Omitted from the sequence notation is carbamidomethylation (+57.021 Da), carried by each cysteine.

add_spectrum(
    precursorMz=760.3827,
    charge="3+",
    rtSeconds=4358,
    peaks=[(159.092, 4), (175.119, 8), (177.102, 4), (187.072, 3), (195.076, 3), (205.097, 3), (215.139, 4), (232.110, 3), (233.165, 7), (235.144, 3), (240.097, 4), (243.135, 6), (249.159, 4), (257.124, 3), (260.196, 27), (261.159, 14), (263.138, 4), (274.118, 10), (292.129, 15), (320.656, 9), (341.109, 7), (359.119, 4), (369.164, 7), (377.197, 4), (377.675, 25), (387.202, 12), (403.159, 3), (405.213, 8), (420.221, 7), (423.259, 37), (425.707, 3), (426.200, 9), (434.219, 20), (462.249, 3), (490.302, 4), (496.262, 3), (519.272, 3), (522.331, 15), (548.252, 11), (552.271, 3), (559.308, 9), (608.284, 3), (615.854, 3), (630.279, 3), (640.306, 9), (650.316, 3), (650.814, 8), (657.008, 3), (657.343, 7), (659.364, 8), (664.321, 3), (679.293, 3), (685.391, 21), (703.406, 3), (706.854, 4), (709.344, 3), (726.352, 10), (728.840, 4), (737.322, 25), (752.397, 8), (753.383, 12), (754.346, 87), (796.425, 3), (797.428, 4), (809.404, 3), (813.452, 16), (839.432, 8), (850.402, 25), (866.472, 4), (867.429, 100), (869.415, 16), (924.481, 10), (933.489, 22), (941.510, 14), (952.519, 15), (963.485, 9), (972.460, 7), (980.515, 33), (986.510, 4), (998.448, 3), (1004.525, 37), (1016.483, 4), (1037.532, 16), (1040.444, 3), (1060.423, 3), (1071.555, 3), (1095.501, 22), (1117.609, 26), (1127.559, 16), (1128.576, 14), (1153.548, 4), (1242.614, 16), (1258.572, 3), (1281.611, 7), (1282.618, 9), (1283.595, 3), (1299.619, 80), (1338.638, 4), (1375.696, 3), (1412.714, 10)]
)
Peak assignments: 260.196 is y2, 423.259 is y3, 522.331 is y4, 685.391 is y5, 813.452 is y6, 941.510 is y7, 1127.559 is y9, 1242.614 is y10, 1299.619 is y11, 650.316 is y11++, 1412.714 is y12, 706.854 is y12++, 496.262 is b4, 754.346 is b6, 377.675 is b6++, 867.429 is b7, 434.219 is b7++, 980.515 is b8, 1037.532 is b9, 519.272 is b9++, 1338.638 is b12, 796.425 is y6-NH3, 924.481 is y7-NH3, 1281.611 is y11-H2O, 195.076 is b2-NH3, 608.284 is b5-NH3, 737.322 is b6-NH3, 369.164 is b6-NH3++, 850.402 is b7-NH3, 425.707 is b7-NH3++, 963.485 is b8-NH3, 726.352 is a6, 839.432 is a7, 952.519 is a8, 187.072 is internal-GE, 215.139 is internal-EI-CO, 235.144 is internal-YV-CO, 243.135 is internal-EI, 257.124 is internal-QQ, 263.138 is internal-YV, 292.129 is internal-QY, 359.119 is internal-GN[+0.9840]GE, 426.200 is internal-YVY, 640.306 is internal-PQREE, 753.383 is internal-PQREEI, 1282.618 is y11-H2O iso1
Proposed peptide: NPQREEIIGN[+0.9840]GEQQYVYLK - very high
Molecular formula: C100H155N27O34
Theoretical neutral mass: 2278.1230 Da
Error: +1.4 ppm
Share of listed intensity explained: 66%
Backbone bonds with an ion: 12 of 18
Neutral mass: 2278.126 Da
Order taken from the database: N1-R4, G11-E12, L18-K19

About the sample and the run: Taxonomy: Homo sapiens. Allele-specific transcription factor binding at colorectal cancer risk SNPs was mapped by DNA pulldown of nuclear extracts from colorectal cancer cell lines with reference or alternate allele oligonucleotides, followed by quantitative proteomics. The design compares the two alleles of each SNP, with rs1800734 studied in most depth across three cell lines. Experimental condition: strain: LoVo. The proteins had been digested by trypsin. How were the ions fragmented? By HCD.